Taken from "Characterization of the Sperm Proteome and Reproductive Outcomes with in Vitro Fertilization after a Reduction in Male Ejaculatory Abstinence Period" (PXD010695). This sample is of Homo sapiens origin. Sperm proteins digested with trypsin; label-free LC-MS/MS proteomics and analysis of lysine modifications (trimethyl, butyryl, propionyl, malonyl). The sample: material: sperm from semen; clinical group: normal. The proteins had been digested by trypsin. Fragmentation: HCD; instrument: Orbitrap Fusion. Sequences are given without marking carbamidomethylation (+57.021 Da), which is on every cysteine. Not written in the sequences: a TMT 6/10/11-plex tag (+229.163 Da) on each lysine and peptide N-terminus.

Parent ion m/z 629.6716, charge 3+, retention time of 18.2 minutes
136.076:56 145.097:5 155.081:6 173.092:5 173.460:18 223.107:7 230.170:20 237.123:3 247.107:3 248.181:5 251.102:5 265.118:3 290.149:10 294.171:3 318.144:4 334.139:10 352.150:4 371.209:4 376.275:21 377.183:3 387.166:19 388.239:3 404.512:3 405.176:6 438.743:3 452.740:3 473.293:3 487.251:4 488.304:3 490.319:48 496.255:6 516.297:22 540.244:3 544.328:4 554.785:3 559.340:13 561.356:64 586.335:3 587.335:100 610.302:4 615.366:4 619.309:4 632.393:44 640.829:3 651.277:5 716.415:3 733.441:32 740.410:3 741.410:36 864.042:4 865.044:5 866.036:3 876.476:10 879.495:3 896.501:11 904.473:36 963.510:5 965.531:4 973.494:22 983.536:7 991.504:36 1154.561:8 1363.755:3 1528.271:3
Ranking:
  TGQAPGYSYTAANK (0.99)
Mods: only the fixed ones | Precursor error: -0.5 ppm | Intensity explained: 84% | Bonds covered: 11 of 13 | Protein: Cytochrome c (CYCS, P99999) | Protein positions: 41-54 | Measured neutral mass: 1885.993 Da | Order not shown by the fragments: T1-G2, P5-G6
Explained peaks: 136.076 is imm Y | 145.097 is internal-TA-CO | 155.081 is internal-PG | 173.092 is internal-TA | 223.107 is internal-YS-CO | 230.170 is intact tag | 237.123 is internal-YT-CO | 247.107 is internal-YT-H2O | 251.102 is internal-YS | 265.118 is internal-YT | 318.144 is internal-PGY | 334.139 is internal-SYT-H2O | 352.150 is internal-SYT | 376.275 is y1+ | 388.239 is b2+ | 405.176 is internal-PGYS | 473.293 is y2-NH3+ | 488.304 is a3+ | 490.319 is y2+ | 516.297 is b3+ | 544.328 is y3-NH3+ | 559.340 is a4+ | 561.356 is y3+ | 587.335 is b4+ | 615.366 is y4-NH3+ | 632.393 is y4+ | 716.415 is y5-NH3+ | 733.441 is y5+ | 741.410 is b6+ | 876.476 is a7+ | 896.501 is y6+ | 904.473 is b7+ | 963.510 is a8+ | 965.531 is y7-H2O+ | 973.494 is b8-H2O+ | 983.536 is y7+ | 991.504 is b8+ | 1154.561 is b9+